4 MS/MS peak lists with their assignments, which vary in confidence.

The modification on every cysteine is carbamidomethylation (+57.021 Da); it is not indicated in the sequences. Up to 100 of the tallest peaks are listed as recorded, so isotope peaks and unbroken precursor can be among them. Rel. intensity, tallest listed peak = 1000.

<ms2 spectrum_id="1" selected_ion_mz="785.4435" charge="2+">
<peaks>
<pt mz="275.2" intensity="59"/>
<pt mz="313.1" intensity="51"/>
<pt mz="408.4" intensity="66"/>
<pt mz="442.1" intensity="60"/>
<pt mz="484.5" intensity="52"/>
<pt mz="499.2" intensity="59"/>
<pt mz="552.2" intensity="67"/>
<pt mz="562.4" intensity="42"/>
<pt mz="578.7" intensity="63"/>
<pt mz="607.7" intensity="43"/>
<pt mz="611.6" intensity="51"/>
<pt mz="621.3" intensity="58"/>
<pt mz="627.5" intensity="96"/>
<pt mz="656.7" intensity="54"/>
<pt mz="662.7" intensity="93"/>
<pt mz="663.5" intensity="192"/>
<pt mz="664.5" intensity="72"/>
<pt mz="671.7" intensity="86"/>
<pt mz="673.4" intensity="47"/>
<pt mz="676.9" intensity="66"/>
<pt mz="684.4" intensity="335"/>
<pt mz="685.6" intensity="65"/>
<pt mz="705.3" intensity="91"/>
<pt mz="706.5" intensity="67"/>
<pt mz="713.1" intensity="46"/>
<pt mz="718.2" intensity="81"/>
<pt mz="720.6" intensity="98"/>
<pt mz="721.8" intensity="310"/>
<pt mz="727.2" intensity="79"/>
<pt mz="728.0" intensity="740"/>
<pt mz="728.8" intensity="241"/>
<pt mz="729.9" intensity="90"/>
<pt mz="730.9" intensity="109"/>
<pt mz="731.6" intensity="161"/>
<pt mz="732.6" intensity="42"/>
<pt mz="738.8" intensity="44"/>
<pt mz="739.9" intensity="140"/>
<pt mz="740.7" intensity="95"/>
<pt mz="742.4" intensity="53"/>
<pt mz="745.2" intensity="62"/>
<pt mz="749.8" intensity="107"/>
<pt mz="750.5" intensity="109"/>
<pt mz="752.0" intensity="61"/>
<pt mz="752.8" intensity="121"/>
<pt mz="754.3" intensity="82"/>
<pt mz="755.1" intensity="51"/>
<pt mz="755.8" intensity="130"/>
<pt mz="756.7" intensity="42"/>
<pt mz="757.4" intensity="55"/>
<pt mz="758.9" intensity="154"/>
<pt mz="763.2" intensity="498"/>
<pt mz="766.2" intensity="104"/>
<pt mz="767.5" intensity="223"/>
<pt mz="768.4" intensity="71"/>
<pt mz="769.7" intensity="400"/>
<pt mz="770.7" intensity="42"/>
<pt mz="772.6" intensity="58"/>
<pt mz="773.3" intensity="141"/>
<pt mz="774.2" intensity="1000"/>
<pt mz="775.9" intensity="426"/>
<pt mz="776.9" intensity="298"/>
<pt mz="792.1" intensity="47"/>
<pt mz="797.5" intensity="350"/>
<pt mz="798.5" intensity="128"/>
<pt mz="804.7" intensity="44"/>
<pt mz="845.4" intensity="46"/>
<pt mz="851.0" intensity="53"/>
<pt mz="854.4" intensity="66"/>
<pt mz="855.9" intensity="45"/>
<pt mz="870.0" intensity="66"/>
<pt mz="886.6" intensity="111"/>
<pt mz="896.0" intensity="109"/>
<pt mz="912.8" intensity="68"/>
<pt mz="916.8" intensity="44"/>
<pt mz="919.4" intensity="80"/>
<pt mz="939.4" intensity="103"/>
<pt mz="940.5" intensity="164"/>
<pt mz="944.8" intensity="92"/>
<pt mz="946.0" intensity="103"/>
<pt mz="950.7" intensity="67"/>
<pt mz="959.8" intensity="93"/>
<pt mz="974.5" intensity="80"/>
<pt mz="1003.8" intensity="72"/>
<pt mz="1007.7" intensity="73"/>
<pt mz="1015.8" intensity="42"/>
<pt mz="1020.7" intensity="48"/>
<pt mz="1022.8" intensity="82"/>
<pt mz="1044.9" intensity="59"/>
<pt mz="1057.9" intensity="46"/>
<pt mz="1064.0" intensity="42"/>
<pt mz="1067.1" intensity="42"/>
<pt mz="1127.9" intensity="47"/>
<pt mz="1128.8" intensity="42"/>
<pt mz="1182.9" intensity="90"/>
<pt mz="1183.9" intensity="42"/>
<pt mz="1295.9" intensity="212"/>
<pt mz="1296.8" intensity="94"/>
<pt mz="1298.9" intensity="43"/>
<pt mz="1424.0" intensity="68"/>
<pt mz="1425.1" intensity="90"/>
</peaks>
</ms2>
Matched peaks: 275.2 y2+ +KK, 773.3 y6+, 886.6 y7+ +L, 1298.9 y11+, 728.0 y12++ +R, 484.5 b4+, 684.4 b6+ +AE, 797.5 b7+ +L, 1022.8 b9+ +PQ, 1295.9 b11+ +CL, 1424.0 b12+ +K, 1182.9 b10+ or y10-NH3+, 775.9 precursor-H2O++, 685.6 b6+ 13C, 798.5 b7+ 13C, 1296.8 b11+ 13C
Match: DRVLAELPQCLKK
Reliability: 0.99
Monoisotopic mass: 1568.8708 Da | Mass error: +1.0 ppm

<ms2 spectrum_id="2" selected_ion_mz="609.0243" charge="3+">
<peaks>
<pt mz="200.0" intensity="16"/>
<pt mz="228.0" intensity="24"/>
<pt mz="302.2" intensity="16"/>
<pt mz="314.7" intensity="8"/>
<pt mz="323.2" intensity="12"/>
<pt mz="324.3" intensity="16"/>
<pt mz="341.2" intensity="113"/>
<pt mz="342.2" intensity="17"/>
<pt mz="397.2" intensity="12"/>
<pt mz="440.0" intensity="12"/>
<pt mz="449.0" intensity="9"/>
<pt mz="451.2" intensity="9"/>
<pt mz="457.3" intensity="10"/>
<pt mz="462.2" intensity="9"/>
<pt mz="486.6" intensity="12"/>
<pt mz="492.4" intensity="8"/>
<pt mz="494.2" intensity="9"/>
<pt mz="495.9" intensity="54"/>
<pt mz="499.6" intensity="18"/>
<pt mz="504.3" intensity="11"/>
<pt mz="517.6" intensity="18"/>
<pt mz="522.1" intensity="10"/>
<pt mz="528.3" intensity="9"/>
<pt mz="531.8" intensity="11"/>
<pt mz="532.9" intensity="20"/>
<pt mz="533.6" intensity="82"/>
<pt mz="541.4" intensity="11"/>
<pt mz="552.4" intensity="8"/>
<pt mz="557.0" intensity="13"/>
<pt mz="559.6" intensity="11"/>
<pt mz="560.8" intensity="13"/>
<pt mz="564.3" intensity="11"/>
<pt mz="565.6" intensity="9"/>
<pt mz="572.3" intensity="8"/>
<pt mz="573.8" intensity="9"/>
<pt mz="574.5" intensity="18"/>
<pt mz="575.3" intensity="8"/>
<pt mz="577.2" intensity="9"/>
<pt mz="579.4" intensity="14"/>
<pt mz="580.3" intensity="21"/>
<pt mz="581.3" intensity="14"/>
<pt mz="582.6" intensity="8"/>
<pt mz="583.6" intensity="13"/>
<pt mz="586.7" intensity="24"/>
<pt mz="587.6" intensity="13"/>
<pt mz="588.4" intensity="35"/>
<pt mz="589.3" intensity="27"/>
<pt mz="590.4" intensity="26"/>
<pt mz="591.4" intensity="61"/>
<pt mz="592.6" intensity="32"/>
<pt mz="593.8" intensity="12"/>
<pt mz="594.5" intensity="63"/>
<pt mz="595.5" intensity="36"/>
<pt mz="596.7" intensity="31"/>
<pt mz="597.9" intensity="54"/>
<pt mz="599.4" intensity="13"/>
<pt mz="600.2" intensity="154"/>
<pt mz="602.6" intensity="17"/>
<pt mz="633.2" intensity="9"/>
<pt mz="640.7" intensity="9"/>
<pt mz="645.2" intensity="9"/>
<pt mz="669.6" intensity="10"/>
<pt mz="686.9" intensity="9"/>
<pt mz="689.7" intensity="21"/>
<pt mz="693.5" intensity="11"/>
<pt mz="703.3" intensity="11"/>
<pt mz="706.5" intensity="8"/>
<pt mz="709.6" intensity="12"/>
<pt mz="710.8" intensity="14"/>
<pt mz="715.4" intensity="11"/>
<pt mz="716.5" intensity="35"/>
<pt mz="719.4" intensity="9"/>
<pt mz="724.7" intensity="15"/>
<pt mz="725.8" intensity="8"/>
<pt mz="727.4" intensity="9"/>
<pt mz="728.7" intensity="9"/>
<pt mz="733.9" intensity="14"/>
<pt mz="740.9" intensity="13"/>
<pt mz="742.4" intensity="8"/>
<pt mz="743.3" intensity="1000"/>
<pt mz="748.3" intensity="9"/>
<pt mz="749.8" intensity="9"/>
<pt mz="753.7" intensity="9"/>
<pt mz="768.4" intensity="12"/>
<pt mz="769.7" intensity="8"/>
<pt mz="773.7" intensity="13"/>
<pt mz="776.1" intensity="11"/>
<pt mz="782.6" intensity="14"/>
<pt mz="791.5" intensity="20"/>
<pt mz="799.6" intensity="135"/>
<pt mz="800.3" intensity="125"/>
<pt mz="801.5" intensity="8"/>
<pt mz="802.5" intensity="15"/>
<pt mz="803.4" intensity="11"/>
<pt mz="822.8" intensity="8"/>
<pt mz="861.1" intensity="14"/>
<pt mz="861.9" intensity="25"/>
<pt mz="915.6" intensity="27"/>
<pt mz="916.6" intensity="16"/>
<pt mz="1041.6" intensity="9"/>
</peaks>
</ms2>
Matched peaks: none
Match: no reliable match

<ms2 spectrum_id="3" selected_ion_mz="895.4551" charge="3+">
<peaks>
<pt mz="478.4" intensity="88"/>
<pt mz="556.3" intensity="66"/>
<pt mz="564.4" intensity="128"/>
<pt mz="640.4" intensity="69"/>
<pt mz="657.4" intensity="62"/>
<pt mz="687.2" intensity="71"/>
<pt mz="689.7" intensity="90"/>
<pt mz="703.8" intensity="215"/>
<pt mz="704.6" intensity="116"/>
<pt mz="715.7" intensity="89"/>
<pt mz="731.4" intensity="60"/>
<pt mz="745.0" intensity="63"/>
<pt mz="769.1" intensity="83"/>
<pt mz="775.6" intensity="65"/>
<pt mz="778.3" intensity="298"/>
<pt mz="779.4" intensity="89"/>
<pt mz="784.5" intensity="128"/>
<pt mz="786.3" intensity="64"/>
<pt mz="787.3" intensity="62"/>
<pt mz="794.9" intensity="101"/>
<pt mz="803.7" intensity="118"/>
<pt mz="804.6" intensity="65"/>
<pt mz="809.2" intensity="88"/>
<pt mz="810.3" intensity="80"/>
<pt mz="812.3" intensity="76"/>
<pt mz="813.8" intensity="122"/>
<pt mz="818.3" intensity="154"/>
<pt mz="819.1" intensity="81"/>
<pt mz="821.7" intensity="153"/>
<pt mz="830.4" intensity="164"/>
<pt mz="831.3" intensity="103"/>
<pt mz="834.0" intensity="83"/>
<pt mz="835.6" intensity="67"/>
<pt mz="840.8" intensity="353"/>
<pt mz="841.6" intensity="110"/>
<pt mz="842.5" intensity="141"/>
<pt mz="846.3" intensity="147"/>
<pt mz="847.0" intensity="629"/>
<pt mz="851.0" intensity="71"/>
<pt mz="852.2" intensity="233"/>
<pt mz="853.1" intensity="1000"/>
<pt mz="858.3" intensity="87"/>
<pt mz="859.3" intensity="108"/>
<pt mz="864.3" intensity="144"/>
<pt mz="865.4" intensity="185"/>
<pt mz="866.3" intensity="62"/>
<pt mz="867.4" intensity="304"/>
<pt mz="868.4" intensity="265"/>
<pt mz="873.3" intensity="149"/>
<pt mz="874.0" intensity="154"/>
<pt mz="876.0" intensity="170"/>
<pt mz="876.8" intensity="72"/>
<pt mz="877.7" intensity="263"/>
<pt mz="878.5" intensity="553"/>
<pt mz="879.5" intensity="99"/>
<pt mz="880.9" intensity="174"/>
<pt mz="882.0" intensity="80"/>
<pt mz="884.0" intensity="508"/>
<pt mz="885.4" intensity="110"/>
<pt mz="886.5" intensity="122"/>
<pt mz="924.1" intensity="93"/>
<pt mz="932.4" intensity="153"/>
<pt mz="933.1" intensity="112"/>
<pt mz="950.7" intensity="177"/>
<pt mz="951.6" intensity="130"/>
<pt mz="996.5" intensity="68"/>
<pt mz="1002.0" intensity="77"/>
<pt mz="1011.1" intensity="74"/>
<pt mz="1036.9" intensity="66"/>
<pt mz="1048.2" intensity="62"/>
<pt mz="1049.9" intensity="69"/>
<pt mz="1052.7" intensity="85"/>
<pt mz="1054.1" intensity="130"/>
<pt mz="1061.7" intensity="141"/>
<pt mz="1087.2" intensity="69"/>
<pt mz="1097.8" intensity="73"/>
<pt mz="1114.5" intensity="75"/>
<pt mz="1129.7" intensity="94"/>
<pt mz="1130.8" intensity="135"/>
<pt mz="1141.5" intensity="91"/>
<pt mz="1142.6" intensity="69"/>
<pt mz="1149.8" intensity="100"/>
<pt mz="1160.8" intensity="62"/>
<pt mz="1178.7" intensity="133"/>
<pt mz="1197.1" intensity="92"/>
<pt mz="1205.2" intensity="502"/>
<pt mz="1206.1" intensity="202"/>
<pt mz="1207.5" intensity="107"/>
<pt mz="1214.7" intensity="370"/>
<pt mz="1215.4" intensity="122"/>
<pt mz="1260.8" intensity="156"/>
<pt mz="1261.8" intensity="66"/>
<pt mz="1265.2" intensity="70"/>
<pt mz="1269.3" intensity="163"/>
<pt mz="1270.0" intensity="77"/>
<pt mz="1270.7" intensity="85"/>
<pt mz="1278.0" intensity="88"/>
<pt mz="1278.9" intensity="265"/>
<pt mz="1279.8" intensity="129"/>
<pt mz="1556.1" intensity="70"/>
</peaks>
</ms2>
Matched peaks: 564.4 y4+, 1178.7 y9+, 640.4 y10++ +T, 778.3 y12++ +YL, 1114.5 y17++, 1214.7 y19++ +AE, 1278.9 y20++ +K, 853.1 y20+++, 1129.7 b9+, 818.3 b13++, 1141.5 b18++, 1205.2 b19++ +K, 847.0 b20+++ +E, 745.0 b12-H2O++, 1260.8 b20-H2O++, 932.4 b15++ or y7-H2O+
Match: KKAENTRWDYLTQ[Deamidated]VEKECKEK
Reliability: 0.80
Alternative assignments: KKAEN[Deamidated]TRWDYLTQVEKECKEK 0.05

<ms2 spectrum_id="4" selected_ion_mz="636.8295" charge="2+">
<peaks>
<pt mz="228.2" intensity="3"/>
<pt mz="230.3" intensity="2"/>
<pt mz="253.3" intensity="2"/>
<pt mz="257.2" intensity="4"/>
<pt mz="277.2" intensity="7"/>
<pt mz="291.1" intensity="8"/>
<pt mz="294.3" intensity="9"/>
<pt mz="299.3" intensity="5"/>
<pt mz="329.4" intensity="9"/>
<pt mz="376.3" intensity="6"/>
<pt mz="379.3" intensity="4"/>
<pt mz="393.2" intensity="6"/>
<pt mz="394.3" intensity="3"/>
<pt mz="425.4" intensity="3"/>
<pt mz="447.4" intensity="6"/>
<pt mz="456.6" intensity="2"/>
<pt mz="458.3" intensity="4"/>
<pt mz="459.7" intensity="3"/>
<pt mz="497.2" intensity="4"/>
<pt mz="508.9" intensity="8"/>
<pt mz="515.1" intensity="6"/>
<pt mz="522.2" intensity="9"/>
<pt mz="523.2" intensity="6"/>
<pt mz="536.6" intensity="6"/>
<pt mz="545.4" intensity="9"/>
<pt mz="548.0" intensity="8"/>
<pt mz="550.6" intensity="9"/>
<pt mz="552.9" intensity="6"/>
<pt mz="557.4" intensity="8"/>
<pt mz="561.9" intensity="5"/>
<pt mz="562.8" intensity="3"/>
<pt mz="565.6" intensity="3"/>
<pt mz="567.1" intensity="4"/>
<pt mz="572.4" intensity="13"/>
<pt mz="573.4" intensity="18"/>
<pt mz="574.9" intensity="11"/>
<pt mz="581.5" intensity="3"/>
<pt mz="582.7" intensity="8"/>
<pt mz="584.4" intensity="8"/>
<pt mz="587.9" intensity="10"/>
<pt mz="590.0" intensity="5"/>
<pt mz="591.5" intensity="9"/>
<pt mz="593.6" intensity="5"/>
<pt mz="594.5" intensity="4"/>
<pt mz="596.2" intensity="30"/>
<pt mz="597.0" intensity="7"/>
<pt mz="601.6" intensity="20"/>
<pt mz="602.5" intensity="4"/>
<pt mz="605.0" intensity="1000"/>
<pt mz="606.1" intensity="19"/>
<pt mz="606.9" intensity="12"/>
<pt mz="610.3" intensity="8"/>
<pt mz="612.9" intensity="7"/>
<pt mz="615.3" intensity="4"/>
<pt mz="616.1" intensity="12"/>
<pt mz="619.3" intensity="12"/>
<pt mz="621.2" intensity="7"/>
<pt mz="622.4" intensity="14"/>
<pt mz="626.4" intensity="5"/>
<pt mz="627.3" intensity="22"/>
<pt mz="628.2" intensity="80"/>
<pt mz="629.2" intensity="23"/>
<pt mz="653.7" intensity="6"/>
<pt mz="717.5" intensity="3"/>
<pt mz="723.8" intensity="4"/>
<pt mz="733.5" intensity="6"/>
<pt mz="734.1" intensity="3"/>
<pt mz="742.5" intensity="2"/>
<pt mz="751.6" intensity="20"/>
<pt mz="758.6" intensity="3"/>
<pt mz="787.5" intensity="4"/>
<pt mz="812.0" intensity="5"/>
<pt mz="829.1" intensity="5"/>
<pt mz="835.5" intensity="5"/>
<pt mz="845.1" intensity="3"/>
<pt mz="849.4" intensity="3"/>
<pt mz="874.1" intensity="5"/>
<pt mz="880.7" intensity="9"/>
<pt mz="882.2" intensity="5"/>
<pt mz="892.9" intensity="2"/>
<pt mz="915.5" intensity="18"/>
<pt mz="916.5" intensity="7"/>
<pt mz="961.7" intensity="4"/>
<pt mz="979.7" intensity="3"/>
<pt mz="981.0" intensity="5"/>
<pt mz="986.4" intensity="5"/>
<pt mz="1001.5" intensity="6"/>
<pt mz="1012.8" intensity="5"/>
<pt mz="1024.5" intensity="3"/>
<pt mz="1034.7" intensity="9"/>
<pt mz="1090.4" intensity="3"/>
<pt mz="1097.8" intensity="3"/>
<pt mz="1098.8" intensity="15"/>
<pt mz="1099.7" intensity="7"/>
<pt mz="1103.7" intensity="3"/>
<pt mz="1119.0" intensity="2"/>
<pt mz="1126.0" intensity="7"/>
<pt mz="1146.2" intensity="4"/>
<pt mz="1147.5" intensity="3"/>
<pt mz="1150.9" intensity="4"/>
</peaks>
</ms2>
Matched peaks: none
Match: no reliable match

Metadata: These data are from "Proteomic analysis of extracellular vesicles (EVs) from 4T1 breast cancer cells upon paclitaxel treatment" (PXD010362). Origin (species): Mus musculus. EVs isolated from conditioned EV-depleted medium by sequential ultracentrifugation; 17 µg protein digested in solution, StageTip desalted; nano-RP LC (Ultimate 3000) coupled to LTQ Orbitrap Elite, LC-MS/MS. The peptides were measured on LTQ Orbitrap Elite. Fragment masses are of low resolution, good to about 0.5 m/z.